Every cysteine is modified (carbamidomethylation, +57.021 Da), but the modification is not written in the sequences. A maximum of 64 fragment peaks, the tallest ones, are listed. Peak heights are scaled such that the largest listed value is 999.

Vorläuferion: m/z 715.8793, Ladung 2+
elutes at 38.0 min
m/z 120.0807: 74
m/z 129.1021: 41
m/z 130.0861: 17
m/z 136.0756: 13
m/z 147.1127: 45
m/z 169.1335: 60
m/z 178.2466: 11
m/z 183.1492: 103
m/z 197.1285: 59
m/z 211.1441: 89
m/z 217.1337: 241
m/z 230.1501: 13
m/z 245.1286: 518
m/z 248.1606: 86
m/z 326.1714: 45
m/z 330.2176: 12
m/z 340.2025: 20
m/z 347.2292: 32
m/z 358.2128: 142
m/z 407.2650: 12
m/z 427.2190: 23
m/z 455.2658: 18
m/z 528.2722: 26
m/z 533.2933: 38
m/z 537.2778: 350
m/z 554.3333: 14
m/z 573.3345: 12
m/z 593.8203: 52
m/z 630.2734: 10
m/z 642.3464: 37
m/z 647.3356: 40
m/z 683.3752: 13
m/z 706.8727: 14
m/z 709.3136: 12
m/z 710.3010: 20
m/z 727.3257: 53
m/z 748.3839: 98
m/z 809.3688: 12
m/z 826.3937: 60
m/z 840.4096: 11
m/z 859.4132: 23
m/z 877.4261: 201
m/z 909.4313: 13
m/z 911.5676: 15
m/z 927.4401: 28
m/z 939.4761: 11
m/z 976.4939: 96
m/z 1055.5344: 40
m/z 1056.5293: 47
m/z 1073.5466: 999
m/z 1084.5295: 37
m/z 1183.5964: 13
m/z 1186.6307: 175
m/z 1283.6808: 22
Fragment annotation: y10 at 1073.55, b2 at 245.13, y10 2+ at 537.28, a2 at 217.13, y8 at 877.43, y11 at 1186.63, b3 at 358.21, int. PL-CO at 183.15, y7 at 748.38, y9 at 976.49, int. PL at 211.14, y2 at 248.16, immonium F at 120.08, int. PV-CO at 169.13, int. PV at 197.13, y11 2+ at 593.82, y10-NH3 at 1056.53, y1 at 147.11, int. PVE at 326.17, y1-H2O at 129.10, y10-H2O at 1055.53, y6 at 647.34, y5 at 533.29, b10 at 1084.53, y12 2+ at 642.35, y3 at 347.23, y10-H2O 2+ at 528.27, y8-H2O at 859.41, int. PVET at 427.22, y12 at 1283.68, b3-H2O at 340.20, b4 at 455.27, y1-NH3 at 130.09, parent-H2O 2+ at 706.87, b5 at 554.33, y2-H2O at 230.15, b11 at 1183.60, b6 at 683.38, int. PLPV at 407.27, a3 at 330.22
Peptide: FPLPVETNGEVTK
Confidence in the match: very high, 99%
PTMs: none | Formula: C65H103N15O21 | Calculated monoisotopic mass: 1429.7453 Da | Error: -0.9 ppm | Cleavages seen: 11 of 12 | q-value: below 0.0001 | Observed mass: 1429.744 Da

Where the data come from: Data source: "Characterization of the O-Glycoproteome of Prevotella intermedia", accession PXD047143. Sample: Prevotella intermedia ATCC 25611 = DSM 20706. The sample: strain: ATCC 25611. Digested with trypsin. Spectrometer: Orbitrap Fusion Lumos.